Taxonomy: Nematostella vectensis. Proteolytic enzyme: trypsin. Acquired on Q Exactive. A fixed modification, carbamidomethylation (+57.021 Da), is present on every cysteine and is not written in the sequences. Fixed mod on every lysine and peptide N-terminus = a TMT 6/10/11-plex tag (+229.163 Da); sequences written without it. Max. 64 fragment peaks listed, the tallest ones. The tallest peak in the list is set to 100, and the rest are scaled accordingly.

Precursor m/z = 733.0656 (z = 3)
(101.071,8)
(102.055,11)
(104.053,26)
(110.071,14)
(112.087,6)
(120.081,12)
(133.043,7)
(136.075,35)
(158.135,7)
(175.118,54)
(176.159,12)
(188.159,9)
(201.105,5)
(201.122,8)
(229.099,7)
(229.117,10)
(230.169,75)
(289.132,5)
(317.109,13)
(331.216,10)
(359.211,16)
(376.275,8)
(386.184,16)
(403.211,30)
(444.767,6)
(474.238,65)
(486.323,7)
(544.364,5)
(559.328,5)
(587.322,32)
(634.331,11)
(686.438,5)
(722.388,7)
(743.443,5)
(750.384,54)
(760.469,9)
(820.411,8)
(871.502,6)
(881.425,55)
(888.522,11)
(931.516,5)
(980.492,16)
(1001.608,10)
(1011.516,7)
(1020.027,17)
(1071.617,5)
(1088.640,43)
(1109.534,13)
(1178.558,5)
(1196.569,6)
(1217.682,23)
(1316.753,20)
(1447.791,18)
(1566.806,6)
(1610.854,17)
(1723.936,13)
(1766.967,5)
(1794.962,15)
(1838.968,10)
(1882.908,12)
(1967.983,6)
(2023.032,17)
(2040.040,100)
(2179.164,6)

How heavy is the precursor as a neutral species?
2196.175 Da, calculated as (m/z − 1.00728) × 3.

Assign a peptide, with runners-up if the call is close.
EDIYMVESLQKPMR (confidence 0.99)

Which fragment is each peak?
  230.169 whole tag
  474.238 b2
  881.425 b5
  750.384 b4
  175.118 y1
  1088.640 y7
  136.075 imm(Y)
  587.322 b3
  403.211 y3
  104.053 imm(M)
  1217.682 y8
  1316.753 y9
  1447.791 y10
  1610.854 y11
  980.492 b6
  386.184 y3-NH3
  359.211 b1
  1794.962 b11
  1723.936 y12
  1109.534 b7
  888.522 y5
  102.055 imm(E)
  229.117 int. DI
  1838.968 y13
  331.216 a1
  1001.608 y6
  760.469 y4
  201.122 int. SL
  101.071 imm(Q)
  229.099 int. PM
  486.323 int. QK
  722.388 a4
  444.767 y5++
  112.087 imm(R-NH3)
  1196.569 b8
  871.502 y5-NH3
  743.443 y4-NH3
  686.438 int. SLQK
  201.105 int. PM-CO
  1178.558 b8-H2O
  559.328 a3
  1071.617 y7-NH3
  1766.967 a11
  289.132 y2-NH3